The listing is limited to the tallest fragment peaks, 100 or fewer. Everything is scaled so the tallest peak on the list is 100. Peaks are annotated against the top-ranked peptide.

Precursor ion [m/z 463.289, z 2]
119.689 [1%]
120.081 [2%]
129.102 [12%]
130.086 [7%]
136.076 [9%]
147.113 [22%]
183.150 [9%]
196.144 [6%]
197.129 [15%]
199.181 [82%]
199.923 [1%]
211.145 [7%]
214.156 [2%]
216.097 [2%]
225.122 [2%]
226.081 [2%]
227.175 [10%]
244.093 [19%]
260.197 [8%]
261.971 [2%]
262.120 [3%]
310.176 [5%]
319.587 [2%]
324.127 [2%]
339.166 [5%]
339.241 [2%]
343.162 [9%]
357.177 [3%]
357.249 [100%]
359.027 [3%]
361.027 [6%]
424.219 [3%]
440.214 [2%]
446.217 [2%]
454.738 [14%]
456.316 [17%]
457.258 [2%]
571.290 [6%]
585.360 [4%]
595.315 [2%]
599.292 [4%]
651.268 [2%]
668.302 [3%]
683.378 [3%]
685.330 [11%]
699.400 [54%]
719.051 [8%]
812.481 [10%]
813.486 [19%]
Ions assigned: 357.249 [y3]; 199.181 [a2]; 699.400 [y6]; 147.113 [y1]; 244.093 [internal NE]; 456.316 [y4]; 197.129 [internal VP]; 129.102 [y1-18]; 227.175 [b2]; 812.481 [y7]; 343.162 [internal NEV]; 183.150 [internal PL-28]; 260.197 [y2]; 130.086 [y1-17]; 211.145 [internal PL]; 339.166 [internal INE-18]; 585.360 [y5]; 357.177 [internal INE]; 339.241 [y3-18]; 216.097 [internal NE-28]; 440.214 [internal NEVP]; 226.081 [internal NE-18]
Possible sequences:
1. IINEVPLK	0.99
Mods: none | Elemental formula: C43H76N10O12 | Intensity explained: 76% | Bonds covered: 7 of 7 | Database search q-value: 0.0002 | Measured neutral mass: 924.563 Da

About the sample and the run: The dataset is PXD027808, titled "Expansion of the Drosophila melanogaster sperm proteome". The sample material stems from Drosophila melanogaster. The sample: strain: w1118; material: sperm from seminal vesicles; time: 7 days old; medium: cornmeal medium. The digestion used trypsin. Which instrument? Q Exactive.